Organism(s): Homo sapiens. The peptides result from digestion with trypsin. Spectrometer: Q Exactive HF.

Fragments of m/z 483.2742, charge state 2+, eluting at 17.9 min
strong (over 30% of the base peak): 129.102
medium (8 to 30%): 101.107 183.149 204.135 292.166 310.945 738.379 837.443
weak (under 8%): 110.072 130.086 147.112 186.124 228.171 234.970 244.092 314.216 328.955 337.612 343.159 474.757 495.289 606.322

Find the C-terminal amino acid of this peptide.
K (lysine).

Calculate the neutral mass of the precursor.
Mass (neutral) 964.534 Da, computed as (m/z − 1.00728) × 2.

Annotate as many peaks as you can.
y1+ 147.112, y2+ 204.135, y4+ 495.289, y6+ 738.379, y7+ 837.443, b2+ 228.171, y1-H2O+ 129.102, y1-NH3+ 130.086, y2-H2O+ 186.124, y3-H2O+ 314.216, y5-NH3+ 606.322, a1+ 101.107, prec-NH3++ 474.757, VDQ internal 343.159

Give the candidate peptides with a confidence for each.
{"KVDQYKGK": "99%"}

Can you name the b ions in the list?
b2.

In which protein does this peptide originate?
Thioredoxin domain-containing protein 5 (TXNDC5, Q8NBS9), residues 273 to 280.

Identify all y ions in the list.
y1, y2, y4, y6 and y7.